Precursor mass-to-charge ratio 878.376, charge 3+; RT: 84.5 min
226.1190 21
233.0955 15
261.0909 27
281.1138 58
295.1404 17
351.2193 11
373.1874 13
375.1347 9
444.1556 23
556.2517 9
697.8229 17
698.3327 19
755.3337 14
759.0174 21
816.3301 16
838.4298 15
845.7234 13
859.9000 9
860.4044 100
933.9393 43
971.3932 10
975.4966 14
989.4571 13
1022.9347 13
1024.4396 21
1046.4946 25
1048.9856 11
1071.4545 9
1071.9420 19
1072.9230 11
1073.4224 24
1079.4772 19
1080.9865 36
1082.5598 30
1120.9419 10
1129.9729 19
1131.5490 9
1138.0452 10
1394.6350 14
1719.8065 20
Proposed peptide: MENS(+79.97)PQFPIDGC(+57.02)TTHMENLAEK(+4.03)
Probability correct: 0.90
Next best: -
Molecular formula: C106H162[2H]4N29O41PS3
Matched intensity: 53%
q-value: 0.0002
Order not shown by the fragments: M1-E2, P5-Q6, P8-I9, G11-T14, M16-L19, A20-K22
Identified fragments: y3+ (351.2193), y7+ (838.4298), y8+ (975.4966), y12+ (1394.6350), y12++ (697.8229), y13++ (755.3337), y15+ (1719.8065), y15++ (860.4044), y16++ (933.9393), y18++ (1046.4946), b2+ (261.0909), b3+ (375.1347), y17-NH3++ (989.4571), b4-H3PO4+ (444.1556), b7-H3PO4+ (816.3301), a2+ (233.0955), precursor-H3PO4+++ (845.7234), int. PQ (226.1190), int. PQF (373.1874)

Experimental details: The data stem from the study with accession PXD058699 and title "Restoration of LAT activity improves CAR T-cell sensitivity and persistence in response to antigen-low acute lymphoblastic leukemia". The biological source of the sample is Homo sapiens. Experimental condition: strain: Jurkat (CD22BBz CAR clone) co-incubated with NALM6; material: cells; time: 15 min co-incubation; extract: phosphopeptides (TiO2 and Fe-NTA enrichment); fraction: high pH fraction 6. Protease: trypsin. MS/MS on Q Exactive HF-X, fragmentation by HCD.